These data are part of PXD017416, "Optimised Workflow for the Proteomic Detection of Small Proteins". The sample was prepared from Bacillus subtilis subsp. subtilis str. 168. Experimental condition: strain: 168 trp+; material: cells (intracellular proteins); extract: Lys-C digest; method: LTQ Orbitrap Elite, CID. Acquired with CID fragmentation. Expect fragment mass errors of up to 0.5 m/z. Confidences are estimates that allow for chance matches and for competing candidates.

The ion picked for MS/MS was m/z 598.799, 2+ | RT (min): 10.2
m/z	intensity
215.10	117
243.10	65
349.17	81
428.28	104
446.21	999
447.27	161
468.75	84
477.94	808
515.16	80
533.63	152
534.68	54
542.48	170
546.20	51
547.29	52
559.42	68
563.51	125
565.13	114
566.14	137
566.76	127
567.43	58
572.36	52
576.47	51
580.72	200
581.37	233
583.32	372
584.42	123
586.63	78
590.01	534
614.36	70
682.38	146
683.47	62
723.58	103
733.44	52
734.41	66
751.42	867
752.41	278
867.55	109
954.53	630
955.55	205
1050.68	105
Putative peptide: LESGQVHPSDK, almost certain
Modified residues: none | Chemical formula: C50H81N15O19 | Explained intensity: 77% | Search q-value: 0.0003 | Precursor neutral mass: 1195.583 Da
Fragment matches: {"446.21": "y4", "751.42": "b7", "477.94": "y9^2+", "954.53": "y9", "590.01": "precursor-H2O^2+", "583.32": "y5", "752.41": "b7 M+1", "955.55": "y9 M+1", "542.48": "y10^2+", "447.27": "y4 M+1", "682.38": "y6", "584.42": "y5 M+1", "215.10": "a2", "867.55": "y8", "428.28": "y4-H2O", "349.17": "y3", "515.16": "b5", "614.36": "b6", "734.41": "b7-NH3", "243.10": "b2", "683.47": "y6 M+1", "733.44": "b7-H2O"}